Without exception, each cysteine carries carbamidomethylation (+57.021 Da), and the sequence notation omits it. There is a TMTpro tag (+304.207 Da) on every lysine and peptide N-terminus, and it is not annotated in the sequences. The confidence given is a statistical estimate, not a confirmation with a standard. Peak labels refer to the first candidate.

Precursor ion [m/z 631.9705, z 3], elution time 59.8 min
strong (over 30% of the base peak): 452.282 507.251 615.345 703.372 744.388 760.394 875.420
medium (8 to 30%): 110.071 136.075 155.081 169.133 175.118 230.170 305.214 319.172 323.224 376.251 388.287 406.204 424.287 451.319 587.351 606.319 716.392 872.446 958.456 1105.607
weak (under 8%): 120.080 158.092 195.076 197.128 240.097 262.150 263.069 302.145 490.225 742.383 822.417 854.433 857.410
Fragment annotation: y1 175.118, y2 262.150, y3 319.172, y4 406.204, y5 507.251, y6 606.319, y7 703.372, y8 760.394, y9 875.420, b1 452.282, b2 615.345, b3 744.388, b4 872.446, y1-NH3 158.092, y3-NH3 302.145, y5-NH3 490.225, y8-H2O 742.383, y9-H2O 857.410, y10-CH4SO 958.456, b4-H2O 854.433, a1 424.287, a2 587.351, a3 716.392, int GP 155.081, int PV-CO 169.133, int PV 197.128, int M[Oxidation]N[Deamidated] 263.069, imm F 120.080, imm Y 136.075, tag ion 305.214
Interpretation: FYEQM[Oxidation]N[Deamidated]GPVTSGSR 99%
PTMs: oxidation on M5 and deamidation on N6; Calculated mass: 1892.8899 Da; Mass error: -0.1 ppm; Bond coverage: 13 of 13; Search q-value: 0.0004; Protein: Elongation factor 1-delta (Eef1d, P57776); Protein positions: 25-38; Protein's organism: Mus musculus; Precursor neutral mass: 1892.890 Da; Residues whose order the peaks leave open: none

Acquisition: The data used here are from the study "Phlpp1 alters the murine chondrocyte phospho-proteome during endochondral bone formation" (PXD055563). Taxon: Mus musculus. Cleaved with trypsin. MS instrument: Orbitrap Fusion Lumos.